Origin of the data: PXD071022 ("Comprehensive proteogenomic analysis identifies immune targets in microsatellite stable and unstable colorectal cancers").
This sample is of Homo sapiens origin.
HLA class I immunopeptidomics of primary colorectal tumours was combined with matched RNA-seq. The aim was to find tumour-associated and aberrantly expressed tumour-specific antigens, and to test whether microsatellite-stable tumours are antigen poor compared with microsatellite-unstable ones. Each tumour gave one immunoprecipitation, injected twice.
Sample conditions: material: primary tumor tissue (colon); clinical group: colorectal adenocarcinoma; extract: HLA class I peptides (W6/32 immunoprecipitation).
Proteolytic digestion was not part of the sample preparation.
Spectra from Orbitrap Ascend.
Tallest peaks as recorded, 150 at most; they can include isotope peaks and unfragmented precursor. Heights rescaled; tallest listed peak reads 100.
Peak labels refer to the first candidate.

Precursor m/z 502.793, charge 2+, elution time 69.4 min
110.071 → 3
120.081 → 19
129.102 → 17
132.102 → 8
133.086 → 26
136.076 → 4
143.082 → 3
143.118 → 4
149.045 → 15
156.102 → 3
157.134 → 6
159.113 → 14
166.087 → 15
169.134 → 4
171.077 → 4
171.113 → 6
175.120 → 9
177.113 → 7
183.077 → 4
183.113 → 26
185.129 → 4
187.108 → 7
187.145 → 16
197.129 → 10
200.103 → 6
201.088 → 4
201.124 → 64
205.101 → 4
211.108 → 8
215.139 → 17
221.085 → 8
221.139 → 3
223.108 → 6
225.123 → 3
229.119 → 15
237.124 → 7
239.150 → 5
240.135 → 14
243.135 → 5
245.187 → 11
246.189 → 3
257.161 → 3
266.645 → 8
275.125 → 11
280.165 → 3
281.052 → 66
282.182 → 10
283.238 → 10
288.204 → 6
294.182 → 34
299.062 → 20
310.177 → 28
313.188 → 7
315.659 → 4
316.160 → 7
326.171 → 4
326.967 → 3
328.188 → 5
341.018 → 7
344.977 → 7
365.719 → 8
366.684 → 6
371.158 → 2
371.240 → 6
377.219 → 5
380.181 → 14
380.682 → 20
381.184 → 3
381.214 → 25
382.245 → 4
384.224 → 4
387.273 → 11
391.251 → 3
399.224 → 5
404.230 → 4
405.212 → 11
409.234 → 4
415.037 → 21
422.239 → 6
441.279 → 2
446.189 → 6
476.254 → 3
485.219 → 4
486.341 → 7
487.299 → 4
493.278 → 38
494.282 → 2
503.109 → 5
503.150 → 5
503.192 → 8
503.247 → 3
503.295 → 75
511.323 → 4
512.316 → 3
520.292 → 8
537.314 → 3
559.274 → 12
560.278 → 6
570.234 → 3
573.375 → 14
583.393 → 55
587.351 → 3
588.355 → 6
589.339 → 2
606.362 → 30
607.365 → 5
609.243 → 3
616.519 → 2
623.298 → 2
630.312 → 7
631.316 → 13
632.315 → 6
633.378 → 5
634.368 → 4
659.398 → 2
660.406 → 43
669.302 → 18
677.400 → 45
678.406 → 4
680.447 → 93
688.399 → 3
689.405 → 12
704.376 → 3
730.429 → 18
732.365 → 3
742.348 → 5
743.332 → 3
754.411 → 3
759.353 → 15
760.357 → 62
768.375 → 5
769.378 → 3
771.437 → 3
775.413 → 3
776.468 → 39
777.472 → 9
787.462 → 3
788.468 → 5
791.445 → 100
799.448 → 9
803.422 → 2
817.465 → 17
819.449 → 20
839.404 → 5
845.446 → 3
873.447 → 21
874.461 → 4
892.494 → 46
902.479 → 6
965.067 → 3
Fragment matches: Imm-F (120.081), y1 (166.087), a2 (201.124), b2-H2O (211.108), b2 (229.119), y2 (294.182), b3-H2O (310.177), int IAQ (313.188), b3 (328.188), b4-H2O (381.214), int AIAQ (384.224), b4 (399.224), y3-H2O (404.230), y3-NH3 (405.212), y3 (422.239), int IAQK (441.279), y4-NH3 (476.254), y4 (493.278), y4 13C (494.282), y5-NH3 (589.339), y5 (606.362), y5 13C (607.365), y6 (677.400), y6 13C (678.406), y7 (776.468), y7 13C (777.472)
Possible peptides:
  EVVAIAQKF (0.99)
Chemical formula: C47H77N11O13
Cleavages seen: 7 of 8
Protein: Myogenesis-regulating glycosidase (MYORG, Q6NSJ0)
Protein positions: 599-607
Species: Homo sapiens
Observed mass: 1003.571 Da
Order taken from the database: E1-V2
Probable second peptide in the scan: M[Oxidation]HEVGVVAF [z=2] - y2 (237.124), b5 (570.234), b6 (669.302), b7 (768.375), b8 (839.404)